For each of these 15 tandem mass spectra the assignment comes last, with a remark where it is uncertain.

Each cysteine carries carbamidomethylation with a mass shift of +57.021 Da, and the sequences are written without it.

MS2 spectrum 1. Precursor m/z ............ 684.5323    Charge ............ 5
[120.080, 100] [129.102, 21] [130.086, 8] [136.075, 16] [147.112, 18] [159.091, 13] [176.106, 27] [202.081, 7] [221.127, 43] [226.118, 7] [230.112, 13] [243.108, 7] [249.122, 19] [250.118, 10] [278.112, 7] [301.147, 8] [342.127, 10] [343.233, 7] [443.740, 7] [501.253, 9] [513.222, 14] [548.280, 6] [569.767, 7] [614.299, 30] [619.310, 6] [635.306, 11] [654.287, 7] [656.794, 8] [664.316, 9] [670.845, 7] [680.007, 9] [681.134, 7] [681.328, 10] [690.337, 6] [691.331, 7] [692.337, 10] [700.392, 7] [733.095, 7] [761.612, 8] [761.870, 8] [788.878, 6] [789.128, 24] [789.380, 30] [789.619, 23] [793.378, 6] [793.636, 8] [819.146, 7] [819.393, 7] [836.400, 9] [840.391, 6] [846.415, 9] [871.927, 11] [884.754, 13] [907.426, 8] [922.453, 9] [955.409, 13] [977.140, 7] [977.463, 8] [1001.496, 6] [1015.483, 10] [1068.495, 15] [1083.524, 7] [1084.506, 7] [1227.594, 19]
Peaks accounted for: 147.112: y1 +K, 343.233: y3 +PV, 700.392: y6 +DKN, 443.740: y7^2 +W, 1001.496: y8 +D, 501.253: y8^2, 1227.594: y10 +PE, 614.299: y10^2, 670.845: y11^2 +I, 836.400: y14^2 +SED, 690.337: y17^3 +HLM[+15.9949], 1083.524: y18^2 +P, 846.415: y22^3, 884.754: y23^3 +D, 922.453: y24^3 +L, 249.122: b2 +FT, 654.287: b5 +QNY, 129.102: y1-H2O, 130.086: y1-NH3, 221.127: a2, 681.134: prec-NH3^5, 230.112: int(TQ), 243.108: int(QN), 250.118: int(NY-CO), 278.112: int(NY), 342.127: int(PED), 120.080: imm(F), 136.075: imm(Y), 159.091: imm(W)
Likeliest peptide: FTQNYLDGSVKPHLM[+15.9949]SEDIPEDWDKNPVK (99%)
Formula: C152H228N38O50S | Calculated monoisotopic mass: 3417.6187 Da | Precursor mass error: +1.9 ppm | Residues whose order the peaks leave open: F1-T2, Q3-Y5, G8-K11, H13-M15, S16-D18, P20-E21, D24-N26, P27-V28

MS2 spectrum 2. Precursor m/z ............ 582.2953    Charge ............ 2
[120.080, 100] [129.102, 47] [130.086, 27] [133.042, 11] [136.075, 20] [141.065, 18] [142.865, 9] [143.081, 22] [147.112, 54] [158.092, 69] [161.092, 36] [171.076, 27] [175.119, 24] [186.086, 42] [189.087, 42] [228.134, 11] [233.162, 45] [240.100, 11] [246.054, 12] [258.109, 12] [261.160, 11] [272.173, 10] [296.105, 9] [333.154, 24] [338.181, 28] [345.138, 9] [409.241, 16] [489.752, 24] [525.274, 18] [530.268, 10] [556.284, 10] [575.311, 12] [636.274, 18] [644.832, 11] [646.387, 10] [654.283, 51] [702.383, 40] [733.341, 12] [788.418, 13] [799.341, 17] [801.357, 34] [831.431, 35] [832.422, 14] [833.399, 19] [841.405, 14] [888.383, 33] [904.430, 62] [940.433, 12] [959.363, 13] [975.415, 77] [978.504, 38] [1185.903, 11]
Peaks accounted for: 147.112: y1 +K, 409.241: y3 +YV, 702.383: y6 +GHV, 831.431: y7 +E, 978.504: y8 +F, 489.752: y8^2, 525.274: y9^2 +A, 186.086: b2 +NA, 333.154: b3 +F, 129.102: y1-H2O, 130.086: y1-NH3, 158.092: a2, 120.080: imm(F), 136.075: imm(Y)
Likeliest peptide: NAFEGHVYVK (99%)
Formula: C54H78N14O15 | Calculated monoisotopic mass: 1162.5771 Da | Precursor mass error: -0.9 ppm | Residues whose order the peaks leave open: G5-V7, Y8-V9

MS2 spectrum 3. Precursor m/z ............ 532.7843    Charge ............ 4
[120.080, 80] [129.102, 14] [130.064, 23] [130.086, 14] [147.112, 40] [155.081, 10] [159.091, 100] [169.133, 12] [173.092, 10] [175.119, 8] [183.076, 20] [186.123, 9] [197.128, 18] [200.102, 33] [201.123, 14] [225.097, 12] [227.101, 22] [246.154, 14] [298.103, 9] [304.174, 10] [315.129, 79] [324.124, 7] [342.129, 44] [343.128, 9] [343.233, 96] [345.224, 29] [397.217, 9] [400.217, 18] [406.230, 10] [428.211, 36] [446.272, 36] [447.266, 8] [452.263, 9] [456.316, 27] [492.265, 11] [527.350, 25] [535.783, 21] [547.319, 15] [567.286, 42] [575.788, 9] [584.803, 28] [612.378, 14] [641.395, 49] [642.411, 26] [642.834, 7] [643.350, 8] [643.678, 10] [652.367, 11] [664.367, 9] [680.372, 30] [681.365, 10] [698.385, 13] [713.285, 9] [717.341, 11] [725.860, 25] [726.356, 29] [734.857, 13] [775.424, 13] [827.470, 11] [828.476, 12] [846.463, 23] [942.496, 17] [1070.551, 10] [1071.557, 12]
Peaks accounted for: 175.119: y1 +R, 246.154: y2 +A, 345.224: y3 +V, 446.272: y4 +T, 547.319: y5 +T, 775.424: y7 +DI, 846.463: y8 +A, 492.265: y9^2 +H, 1070.551: y10 +S, 535.783: y10^2, 643.350: y17^3, 698.385: b6, 734.857: b13^2, 183.076: b2-H2O, 452.263: b4-H2O, 567.286: b5-H2O, 680.372: b6-H2O, 681.365: b6-NH3, 725.860: b13-H2O^2, 726.356: b13-NH3^2, 173.092: a2, 120.080: imm(F), 1071.557: y10 isotope
Likeliest peptide: EALRDLFNVSHADITTVAR (99%)
Formula: C92H150N28O30 | Calculated monoisotopic mass: 2127.1073 Da | Precursor mass error: +0.4 ppm | Residues whose order the peaks leave open: E1-A2, L3-L6, F7-V9

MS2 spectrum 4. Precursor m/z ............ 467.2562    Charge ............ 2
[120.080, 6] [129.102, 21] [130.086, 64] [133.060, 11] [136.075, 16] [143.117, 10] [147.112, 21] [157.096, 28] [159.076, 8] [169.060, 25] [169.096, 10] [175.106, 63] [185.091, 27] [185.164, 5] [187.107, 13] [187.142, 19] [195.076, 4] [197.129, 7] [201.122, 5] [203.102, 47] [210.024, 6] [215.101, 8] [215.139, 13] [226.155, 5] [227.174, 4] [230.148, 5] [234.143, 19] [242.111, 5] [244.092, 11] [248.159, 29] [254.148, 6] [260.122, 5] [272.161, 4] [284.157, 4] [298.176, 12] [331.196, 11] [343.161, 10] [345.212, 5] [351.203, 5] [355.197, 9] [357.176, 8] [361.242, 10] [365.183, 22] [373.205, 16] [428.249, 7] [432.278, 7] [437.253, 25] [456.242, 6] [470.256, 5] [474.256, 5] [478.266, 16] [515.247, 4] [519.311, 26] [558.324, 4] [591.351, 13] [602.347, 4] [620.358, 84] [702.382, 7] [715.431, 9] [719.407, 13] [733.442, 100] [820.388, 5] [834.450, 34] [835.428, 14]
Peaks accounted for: 147.112: y1 +K, 234.143: y2 +S, 365.183: y3 +M, 478.266: y4 +I, 591.351: y5 +I, 719.407: y6 +Q, 215.101: b2 +VD, 343.161: b3 +Q, 456.242: b4 +I, 129.102: y1-H2O, 130.086: y1-NH3, 702.382: y6-NH3, 351.203: y6-H2O^2, 187.107: a2, 428.249: a4, 357.176: int(DQI), 470.256: int(DQII)
Likeliest peptide: VDQIIMSK (99%)
Formula: C40H72N10O13S | Calculated monoisotopic mass: 932.5001 Da | Precursor mass error: -2.4 ppm | Residues whose order the peaks leave open: V1-D2

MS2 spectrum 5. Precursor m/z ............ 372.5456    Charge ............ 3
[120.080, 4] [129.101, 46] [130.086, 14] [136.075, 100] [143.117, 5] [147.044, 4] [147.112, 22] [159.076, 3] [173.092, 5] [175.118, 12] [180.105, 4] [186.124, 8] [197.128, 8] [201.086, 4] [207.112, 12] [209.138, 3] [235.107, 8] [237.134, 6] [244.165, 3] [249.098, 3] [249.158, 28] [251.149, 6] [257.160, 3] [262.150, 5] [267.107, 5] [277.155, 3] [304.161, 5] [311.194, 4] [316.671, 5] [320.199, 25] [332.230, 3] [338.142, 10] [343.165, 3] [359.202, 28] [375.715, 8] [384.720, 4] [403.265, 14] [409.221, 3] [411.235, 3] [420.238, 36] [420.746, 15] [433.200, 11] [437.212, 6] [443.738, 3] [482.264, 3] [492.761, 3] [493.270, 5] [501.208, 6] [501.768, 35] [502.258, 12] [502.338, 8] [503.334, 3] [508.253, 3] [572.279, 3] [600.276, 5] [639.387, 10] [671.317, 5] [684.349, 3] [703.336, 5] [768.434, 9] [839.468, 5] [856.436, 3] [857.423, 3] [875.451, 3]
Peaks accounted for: 147.112: y1 +K, 332.230: y3 +GK, 403.265: y4 +A, 502.338: y5 +V, 639.387: y6 +H, 320.199: y6^2, 768.434: y7 +E, 384.720: y7^2, 839.468: y8 +A, 420.238: y8^2, 501.768: y9^2 +Y, 277.155: b2 +LY, 129.101: y1-H2O, 130.086: y1-NH3, 375.715: y7-H2O^2, 411.235: y8-H2O^2, 492.761: y9-H2O^2, 249.158: a2, 173.092: int(AE-CO), 186.124: int(GK), 201.086: int(AE), 207.112: int(YA-CO), 209.138: int(HV-CO), 235.107: int(YA), 237.134: int(HV), 249.098: int(EH-H2O), 257.160: int(AGK), 267.107: int(EH), 338.142: int(AEH), 437.212: int(AEHV), 501.208: int(YAEH), 136.075: imm(Y)
Likeliest peptide: LYAEHVAGKK (99%)
Formula: C51H82N14O14 | Calculated monoisotopic mass: 1114.6135 Da | Precursor mass error: +1.3 ppm | Residues whose order the peaks leave open: G8-K9

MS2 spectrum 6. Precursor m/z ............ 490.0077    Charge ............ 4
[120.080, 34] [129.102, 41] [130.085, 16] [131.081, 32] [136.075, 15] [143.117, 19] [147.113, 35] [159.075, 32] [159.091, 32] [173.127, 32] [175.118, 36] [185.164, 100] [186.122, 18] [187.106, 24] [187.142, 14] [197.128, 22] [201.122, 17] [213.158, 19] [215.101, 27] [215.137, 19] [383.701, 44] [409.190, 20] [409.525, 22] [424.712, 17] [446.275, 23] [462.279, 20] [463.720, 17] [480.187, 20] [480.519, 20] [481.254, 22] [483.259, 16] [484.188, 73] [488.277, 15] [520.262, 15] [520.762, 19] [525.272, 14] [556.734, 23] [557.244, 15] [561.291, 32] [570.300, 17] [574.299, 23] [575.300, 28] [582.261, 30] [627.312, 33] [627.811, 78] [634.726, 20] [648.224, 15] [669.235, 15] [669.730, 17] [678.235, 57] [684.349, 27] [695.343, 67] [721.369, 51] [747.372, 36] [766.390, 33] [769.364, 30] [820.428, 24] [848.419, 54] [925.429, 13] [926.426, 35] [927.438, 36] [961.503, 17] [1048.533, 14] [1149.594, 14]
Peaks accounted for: 147.113: y1 +K, 446.275: y4 +GNK, 561.291: y5 +D, 747.372: y6 +W, 848.419: y7 +T, 424.712: y7^2, 961.503: y8 +L, 481.254: y8^2, 1048.533: y9 +S, 1149.594: y10 +T, 575.300: y10^2, 483.259: y13^3 +NAI, 201.122: b2 +LS, 695.343: b7, 129.102: y1-H2O, 130.085: y1-NH3, 766.390: y14-NH3^2, 173.127: a2, 159.091: imm(W)
Likeliest peptide: LSAHTNAITSLTWDGNKK (99%)
Formula: C85H137N25O28 | Calculated monoisotopic mass: 1956.0065 Da | Precursor mass error: -2.4 ppm | Residues whose order the peaks leave open: L1-S2, A3-T5, N6-A7, G15-K17

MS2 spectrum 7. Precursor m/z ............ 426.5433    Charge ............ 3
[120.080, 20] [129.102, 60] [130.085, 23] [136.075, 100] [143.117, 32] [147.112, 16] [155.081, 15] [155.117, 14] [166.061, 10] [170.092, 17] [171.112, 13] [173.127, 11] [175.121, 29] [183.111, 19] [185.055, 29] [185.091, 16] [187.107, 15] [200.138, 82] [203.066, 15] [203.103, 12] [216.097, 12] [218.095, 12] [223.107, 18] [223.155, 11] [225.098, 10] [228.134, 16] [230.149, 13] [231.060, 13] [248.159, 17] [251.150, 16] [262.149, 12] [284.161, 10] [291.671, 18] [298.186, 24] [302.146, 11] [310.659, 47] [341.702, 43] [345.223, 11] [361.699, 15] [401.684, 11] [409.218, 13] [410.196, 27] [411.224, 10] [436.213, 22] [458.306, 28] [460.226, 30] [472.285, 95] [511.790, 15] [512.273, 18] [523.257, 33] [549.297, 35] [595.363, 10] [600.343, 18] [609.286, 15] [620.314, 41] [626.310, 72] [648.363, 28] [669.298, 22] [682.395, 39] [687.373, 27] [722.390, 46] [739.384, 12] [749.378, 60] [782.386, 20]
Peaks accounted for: 175.121: y1 +R, 669.298: y5, 782.386: y6 +I, 460.226: y7^2 +H, 218.095: a2
Likeliest peptide: NMIHIENHNR (70%)

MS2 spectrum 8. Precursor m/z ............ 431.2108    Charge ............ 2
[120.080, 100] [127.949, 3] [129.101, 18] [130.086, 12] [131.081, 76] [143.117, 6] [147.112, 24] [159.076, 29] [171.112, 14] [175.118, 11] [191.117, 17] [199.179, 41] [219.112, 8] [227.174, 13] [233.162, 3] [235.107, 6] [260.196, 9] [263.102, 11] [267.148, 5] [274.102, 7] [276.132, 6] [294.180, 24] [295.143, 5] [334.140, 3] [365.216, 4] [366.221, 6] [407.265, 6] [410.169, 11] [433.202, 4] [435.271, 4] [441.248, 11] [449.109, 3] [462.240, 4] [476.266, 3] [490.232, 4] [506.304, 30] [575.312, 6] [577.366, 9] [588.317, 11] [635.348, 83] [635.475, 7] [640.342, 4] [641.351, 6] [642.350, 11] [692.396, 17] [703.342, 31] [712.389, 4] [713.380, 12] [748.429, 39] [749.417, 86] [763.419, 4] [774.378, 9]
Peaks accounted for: 147.112: y1 +K, 294.180: y2 +F, 441.248: y3 +F, 588.317: y4 +F, 703.342: y5 +D, 774.378: y6 +A, 159.076: b2 +SA, 274.102: b3 +D, 129.101: y1-H2O, 130.086: y1-NH3, 131.081: a2, 334.140: int(ADF), 410.169: int(DFF), 120.080: imm(F)
Likeliest peptide: SADFFFK (99%)
Formula: C43H56N8O11 | Calculated monoisotopic mass: 860.4069 Da | Precursor mass error: +0.2 ppm | Residues whose order the peaks leave open: none

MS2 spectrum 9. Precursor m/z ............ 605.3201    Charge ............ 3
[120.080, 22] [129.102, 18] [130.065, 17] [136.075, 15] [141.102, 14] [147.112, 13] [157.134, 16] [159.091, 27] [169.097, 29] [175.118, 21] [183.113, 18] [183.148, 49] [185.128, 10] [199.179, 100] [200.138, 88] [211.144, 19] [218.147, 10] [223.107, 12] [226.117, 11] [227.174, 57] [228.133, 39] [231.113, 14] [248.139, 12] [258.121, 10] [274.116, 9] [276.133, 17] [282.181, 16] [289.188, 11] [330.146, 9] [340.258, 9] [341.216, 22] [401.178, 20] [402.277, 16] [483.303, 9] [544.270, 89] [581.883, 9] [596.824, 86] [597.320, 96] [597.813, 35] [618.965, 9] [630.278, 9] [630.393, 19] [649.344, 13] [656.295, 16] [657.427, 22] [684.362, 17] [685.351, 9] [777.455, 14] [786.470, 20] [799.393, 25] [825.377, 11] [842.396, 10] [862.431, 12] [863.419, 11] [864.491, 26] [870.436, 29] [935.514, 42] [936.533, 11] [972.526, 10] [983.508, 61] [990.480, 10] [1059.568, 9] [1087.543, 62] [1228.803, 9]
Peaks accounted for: 147.112: y1 +K, 218.147: y2 +A, 289.188: y3 +A, 402.277: y4 +L, 657.427: y7 +AAL, 786.470: y8 +E, 1059.568: y10 +SW, 401.178: b3 +RED, 656.295: b6 +PGT, 842.396: b8 +VS, 129.102: y1-H2O, 200.138: y2-H2O, 825.377: b8-NH3, 159.091: imm(W)
Likeliest peptide: REDPGTVSWEAALLAAK (90%)
Formula: C80H128N22O26 | Calculated monoisotopic mass: 1812.9370 Da | Precursor mass error: +0.8 ppm | Residues whose order the peaks leave open: R1-D3, P4-T6, A11-L13

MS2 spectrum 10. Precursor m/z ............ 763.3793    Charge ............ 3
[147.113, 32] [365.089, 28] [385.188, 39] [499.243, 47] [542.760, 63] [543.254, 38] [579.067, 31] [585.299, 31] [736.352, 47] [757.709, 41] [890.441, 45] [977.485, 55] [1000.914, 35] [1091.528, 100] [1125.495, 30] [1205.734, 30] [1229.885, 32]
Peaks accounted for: 147.113: y1 +K, 977.485: y9, 1091.528: y10 +N, 385.188: b6^2, 499.243: b8^2 +ID, 542.760: b9^2 +S, 757.709: prec-NH3^3
Likeliest peptide: M[+15.9949]KVQHEIDSLNSTNQLSAEK (90%)
Formula: C94H158N28O36S | Calculated monoisotopic mass: 2287.1114 Da | Precursor mass error: +2.0 ppm | Residues whose order the peaks leave open: M1-E6, I7-D8, S12-E19

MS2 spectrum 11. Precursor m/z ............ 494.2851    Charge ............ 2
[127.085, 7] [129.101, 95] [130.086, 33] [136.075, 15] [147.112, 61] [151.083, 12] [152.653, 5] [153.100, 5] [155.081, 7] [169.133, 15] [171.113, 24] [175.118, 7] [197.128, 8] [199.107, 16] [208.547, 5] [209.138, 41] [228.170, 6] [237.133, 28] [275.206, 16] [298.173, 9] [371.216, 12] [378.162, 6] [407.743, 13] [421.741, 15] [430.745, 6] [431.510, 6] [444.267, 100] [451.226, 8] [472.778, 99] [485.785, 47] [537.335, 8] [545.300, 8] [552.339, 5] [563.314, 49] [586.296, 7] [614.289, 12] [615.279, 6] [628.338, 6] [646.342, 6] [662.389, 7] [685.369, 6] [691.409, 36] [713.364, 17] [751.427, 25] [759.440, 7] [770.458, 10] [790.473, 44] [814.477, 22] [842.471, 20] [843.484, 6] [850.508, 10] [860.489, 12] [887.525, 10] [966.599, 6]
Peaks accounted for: 147.112: y1 +K, 275.206: y2 +K, 537.335: y4 +YV, 751.427: y6 +VD, 237.133: b2 +HV, 451.226: b4 +VD, 614.289: b5 +Y, 129.101: y1-H2O, 130.086: y1-NH3, 209.138: a2, 586.296: a5, 378.162: int(VDY), 136.075: imm(Y)
Likeliest peptide: HVVDYVKK (99%)
Formula: C46H74N12O12 | Calculated monoisotopic mass: 986.5549 Da | Precursor mass error: +0.7 ppm | Residues whose order the peaks leave open: H1-V2, V3-D4

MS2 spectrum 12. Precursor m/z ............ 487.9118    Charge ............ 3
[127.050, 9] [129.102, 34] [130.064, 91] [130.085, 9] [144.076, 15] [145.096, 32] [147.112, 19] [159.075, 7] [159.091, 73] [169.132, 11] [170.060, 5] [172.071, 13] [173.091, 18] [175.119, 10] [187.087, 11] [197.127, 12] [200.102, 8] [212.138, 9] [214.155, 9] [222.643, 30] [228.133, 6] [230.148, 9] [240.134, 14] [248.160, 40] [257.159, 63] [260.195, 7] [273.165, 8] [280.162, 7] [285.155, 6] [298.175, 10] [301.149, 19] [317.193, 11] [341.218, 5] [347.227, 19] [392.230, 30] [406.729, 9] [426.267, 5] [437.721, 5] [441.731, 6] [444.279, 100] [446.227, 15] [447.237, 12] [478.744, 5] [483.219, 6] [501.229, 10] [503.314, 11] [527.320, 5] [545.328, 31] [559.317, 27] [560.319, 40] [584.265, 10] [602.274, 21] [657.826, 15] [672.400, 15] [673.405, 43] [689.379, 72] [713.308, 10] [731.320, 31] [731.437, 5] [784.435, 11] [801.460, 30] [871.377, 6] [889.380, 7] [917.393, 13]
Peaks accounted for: 147.112: y1 +K, 248.160: y2 +T, 347.227: y3 +V, 444.279: y4 +P, 222.643: y4^2, 545.328: y5 +T, 273.165: y5^2, 501.229: b5, 602.274: b6 +T, 731.320: b7 +E, 917.393: b8 +W, 129.102: y1-H2O, 130.085: y1-NH3, 230.148: y2-H2O, 426.267: y4-H2O, 527.320: y5-H2O, 483.219: b5-H2O, 584.265: b6-H2O, 713.308: b7-H2O, 280.162: int(TPV-H2O), 298.175: int(TPV), 159.091: imm(W)
Likeliest peptide: GGEKETEWTPVTK (99%)
Formula: C64H100N16O23 | Calculated monoisotopic mass: 1460.7147 Da | Precursor mass error: -0.8 ppm | Residues whose order the peaks leave open: G1-E5

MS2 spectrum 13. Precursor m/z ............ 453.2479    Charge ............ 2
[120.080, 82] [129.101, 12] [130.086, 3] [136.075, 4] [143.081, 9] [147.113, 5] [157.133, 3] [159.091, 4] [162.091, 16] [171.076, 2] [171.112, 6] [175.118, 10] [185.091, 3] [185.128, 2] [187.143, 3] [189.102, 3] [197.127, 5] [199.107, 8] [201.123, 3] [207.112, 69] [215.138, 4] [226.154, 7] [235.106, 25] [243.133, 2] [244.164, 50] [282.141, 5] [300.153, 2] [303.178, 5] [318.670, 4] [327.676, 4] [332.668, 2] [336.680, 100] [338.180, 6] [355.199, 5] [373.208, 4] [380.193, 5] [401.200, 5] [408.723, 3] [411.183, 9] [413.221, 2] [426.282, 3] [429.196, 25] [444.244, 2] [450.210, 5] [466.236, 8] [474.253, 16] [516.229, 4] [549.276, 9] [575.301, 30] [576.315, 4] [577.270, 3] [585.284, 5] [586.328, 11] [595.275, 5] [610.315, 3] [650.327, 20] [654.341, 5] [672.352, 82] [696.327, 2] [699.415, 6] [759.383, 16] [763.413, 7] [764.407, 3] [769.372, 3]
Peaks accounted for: 175.118: y1 +R, 303.178: y2 +Q, 450.210: y3 +M[+15.9949], 549.276: y4 +V, 650.327: y5 +T, 763.413: y6 +L, 143.081: b2 +AA, 586.328: y5-CH4SO, 699.415: y6-CH4SO, 373.208: y6-H2O^2, 408.723: y7-H2O^2, 444.244: prec-H2O^2
Likeliest peptide: AALTVM[+15.9949]QR (90%)
Formula: C37H68N12O12S | Calculated monoisotopic mass: 904.4800 Da | Precursor mass error: +1.3 ppm | Residues whose order the peaks leave open: none

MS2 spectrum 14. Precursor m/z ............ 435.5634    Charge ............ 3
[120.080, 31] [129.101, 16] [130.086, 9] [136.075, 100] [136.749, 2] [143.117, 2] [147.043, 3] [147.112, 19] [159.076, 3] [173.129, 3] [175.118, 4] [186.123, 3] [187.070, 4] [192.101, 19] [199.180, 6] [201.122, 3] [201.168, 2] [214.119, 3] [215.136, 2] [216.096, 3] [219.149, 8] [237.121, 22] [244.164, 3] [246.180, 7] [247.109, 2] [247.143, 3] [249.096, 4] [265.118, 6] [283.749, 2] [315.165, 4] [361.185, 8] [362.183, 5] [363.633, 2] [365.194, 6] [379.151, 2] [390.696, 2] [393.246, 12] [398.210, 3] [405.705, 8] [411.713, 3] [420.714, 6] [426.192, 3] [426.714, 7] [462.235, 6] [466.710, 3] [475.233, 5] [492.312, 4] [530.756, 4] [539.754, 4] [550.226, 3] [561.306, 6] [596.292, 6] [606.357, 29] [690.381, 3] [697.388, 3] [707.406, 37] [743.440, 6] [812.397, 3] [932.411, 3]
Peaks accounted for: 147.112: y1 +K, 398.210: y3 +NH, 697.388: y5 +WL, 812.397: y6 +D, 475.233: y7^2 +H, 539.754: y8^2 +E, 596.292: y9^2 +L, 247.143: b4^2, 129.101: y1-H2O, 130.086: y1-NH3, 466.710: y7-NH3^2, 530.756: y8-H2O^2, 199.180: a2
Likeliest peptide: LLEHDWLNHK (90%)
Formula: C60H89N17O16 | Calculated monoisotopic mass: 1303.6673 Da | Precursor mass error: +0.8 ppm | Residues whose order the peaks leave open: W6-L7, N8-H9

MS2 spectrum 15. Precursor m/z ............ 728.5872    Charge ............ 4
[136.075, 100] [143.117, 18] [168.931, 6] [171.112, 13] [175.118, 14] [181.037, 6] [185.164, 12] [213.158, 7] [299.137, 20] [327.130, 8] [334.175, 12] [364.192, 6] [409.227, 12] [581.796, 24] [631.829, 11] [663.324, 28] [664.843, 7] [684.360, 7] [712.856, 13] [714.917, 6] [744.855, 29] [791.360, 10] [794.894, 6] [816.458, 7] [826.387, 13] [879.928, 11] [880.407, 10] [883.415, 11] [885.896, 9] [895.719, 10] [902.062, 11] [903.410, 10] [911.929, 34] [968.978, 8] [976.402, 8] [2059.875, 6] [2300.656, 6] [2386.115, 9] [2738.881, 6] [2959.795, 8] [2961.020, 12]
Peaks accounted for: 175.118: y1 +R, 409.227: y3 +PH, 684.360: y5 +M[+15.9949]K, 581.796: y10^2, 663.324: y11^2 +Y, 744.855: y12^2 +Y, 826.387: y13^2 +Y, 883.415: y14^2 +N, 911.929: y15^2 +G, 171.112: b2 +VA, 334.175: b3 +Y, 976.402: b8, 712.856: y12-CH4SO^2, 879.928: y15-CH4SO^2, 903.410: y15-NH3^2, 143.117: a2, 299.137: int(YY-CO), 327.130: int(YY), 136.075: imm(Y)
Likeliest peptide: VAYYYDSNIGNYYYGQGHVM[+15.9949]KPHR (99%)
Formula: C133H183N35O38S | Calculated monoisotopic mass: 2910.3184 Da | Precursor mass error: +0.4 ppm | Residues whose order the peaks leave open: V1-A2, Y4-N8, G15-V19, M20-K21, P22-H23

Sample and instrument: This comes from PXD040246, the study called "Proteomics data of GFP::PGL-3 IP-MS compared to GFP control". Source species: Caenorhabditis elegans. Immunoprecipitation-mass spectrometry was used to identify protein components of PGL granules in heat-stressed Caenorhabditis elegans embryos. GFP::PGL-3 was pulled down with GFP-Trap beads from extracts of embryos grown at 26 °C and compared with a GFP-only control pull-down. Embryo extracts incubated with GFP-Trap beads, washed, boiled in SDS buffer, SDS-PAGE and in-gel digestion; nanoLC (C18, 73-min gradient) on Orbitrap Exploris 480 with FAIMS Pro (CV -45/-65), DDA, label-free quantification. Sample conditions: material: embryos; treatment: heat stress (26 °C); extract: GFP-Trap immunoprecipitation. The proteins underwent trypsin digestion. Which instrument and fragmentation? Orbitrap Exploris 480 and HCD.